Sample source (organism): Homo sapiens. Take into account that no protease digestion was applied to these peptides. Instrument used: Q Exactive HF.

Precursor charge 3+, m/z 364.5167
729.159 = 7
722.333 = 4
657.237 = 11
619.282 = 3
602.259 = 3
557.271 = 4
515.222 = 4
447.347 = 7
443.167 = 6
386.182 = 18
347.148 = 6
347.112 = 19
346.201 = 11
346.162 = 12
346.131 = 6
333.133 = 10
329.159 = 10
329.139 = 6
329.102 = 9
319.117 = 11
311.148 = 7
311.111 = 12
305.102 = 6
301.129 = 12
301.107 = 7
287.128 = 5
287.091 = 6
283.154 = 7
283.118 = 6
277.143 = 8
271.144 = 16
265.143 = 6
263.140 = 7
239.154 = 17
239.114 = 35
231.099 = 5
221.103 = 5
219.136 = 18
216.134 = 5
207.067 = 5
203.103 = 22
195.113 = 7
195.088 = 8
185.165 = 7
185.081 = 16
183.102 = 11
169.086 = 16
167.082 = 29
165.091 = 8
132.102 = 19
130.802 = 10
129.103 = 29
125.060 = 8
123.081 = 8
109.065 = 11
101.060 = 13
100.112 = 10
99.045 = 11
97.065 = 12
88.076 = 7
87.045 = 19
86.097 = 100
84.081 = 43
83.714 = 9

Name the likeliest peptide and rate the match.
THFESKTEL
Est. probability: 98%
Other possibilities: none found

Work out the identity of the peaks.
84.081 [immonium K-NH3], 86.097 [immonium L/I], 132.102 [y(1)], 221.103 [b(2)-H2O], 239.114 [b(2)], 386.182 [b(3)], 515.222 [b(4)], 602.259 [b(5)]